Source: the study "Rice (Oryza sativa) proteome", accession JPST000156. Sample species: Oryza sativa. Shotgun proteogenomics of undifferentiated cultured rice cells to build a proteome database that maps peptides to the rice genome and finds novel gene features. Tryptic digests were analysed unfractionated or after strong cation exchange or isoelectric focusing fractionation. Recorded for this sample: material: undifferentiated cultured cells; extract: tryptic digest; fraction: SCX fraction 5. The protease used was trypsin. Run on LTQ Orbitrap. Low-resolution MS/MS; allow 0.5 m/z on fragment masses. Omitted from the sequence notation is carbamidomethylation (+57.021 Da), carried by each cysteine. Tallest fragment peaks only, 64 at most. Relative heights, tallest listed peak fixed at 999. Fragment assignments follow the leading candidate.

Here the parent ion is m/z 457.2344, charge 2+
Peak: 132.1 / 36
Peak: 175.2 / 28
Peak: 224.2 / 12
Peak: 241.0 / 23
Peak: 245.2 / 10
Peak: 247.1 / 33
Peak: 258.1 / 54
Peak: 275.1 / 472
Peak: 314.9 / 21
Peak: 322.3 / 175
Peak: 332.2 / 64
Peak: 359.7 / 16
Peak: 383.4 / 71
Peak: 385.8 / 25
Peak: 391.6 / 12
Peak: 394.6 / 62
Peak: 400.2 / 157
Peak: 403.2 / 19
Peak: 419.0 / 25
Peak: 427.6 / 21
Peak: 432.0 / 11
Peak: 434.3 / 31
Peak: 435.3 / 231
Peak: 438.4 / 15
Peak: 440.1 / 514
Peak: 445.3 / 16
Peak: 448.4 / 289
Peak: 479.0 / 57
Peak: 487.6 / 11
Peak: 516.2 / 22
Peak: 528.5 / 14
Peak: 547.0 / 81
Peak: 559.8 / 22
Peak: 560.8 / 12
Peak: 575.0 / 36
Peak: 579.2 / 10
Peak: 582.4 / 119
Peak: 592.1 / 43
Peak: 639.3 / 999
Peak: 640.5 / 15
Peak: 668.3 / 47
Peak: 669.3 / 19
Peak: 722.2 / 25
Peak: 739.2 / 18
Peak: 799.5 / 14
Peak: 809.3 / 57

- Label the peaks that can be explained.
  y(1) at 175.2; a(2) at 247.1; b(2)-NH3 at 258.1; b(2) at 275.1; y(2) at 322.3; b(3) at 332.2; y(6)++ at 400.2; y(3) at 435.3; parent-H2O++ at 448.4; y(4) at 582.4; y(5) at 639.3; y(5) iso1 at 640.5

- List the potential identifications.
  NCGFIFR
Estimated probability: 99%
Next best: none